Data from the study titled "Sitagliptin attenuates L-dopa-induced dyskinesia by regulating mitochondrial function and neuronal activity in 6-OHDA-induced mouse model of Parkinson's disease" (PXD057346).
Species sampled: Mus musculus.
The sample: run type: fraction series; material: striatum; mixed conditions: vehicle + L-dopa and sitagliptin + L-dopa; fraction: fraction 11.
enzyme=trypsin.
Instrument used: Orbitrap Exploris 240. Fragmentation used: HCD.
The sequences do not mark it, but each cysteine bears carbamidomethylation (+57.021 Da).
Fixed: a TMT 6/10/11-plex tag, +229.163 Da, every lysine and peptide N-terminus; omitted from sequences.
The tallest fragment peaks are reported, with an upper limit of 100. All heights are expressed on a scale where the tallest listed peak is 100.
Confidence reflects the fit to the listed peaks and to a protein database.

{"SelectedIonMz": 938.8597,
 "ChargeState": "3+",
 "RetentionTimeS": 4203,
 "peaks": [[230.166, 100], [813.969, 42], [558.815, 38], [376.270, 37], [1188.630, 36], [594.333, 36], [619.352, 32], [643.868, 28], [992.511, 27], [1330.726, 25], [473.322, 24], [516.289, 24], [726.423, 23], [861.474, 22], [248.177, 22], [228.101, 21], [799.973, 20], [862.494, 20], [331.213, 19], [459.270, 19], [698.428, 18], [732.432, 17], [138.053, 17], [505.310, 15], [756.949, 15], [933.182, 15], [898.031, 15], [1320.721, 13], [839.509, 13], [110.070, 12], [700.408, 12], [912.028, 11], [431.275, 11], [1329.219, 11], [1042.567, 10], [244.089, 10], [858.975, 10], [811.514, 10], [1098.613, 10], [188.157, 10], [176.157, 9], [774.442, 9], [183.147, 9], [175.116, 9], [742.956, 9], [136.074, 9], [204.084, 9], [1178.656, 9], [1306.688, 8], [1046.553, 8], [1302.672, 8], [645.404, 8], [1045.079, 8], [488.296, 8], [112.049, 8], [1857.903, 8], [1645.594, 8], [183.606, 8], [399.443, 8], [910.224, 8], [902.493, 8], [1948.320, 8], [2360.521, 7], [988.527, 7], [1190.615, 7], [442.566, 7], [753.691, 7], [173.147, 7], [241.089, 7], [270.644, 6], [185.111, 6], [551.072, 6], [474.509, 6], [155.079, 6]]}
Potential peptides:
1. TQGPILTASGKNPVMELNEK (confidence 99%)
Formula: C115[13C]12H215N28[15N]3O37S; Precursor error: -12.7 ppm; Share of listed intensity explained: 54%; Cleavages seen: 16 of 19; Source protein: Spermatid perinuclear RNA-binding protein (Strbp, Q91WM1); Organism: Mus musculus; Precursor neutral mass: 2813.557 Da; Residues the ladder does not order: P4-I5, T7-A8, G10-K11
Matched peaks: 155.079 = internal-GP, 230.166 = tag ion, 244.089 = internal-NE, 331.213 = b1, 376.270 = y1, 431.275 = a2, 459.270 = b2, 488.296 = a3, 505.310 = y2, 516.289 = b3, 619.352 = y3, 698.428 = a5, 726.423 = b5, 732.432 = y4, 756.949 = b11 2+, 811.514 = a6, 813.969 = b12 2+, 839.509 = b6, 858.975 = y11 2+, 861.474 = y5, 862.494 = b13 2+, 902.493 = y12 2+, 912.028 = b14 2+, 933.182 = precursor-NH3 3+, 988.527 = y14 2+, 992.511 = y6, 1045.079 = y15 2+, 1098.613 = b17 2+, 1178.656 = y18 2+, 1188.630 = y8, 1302.672 = y9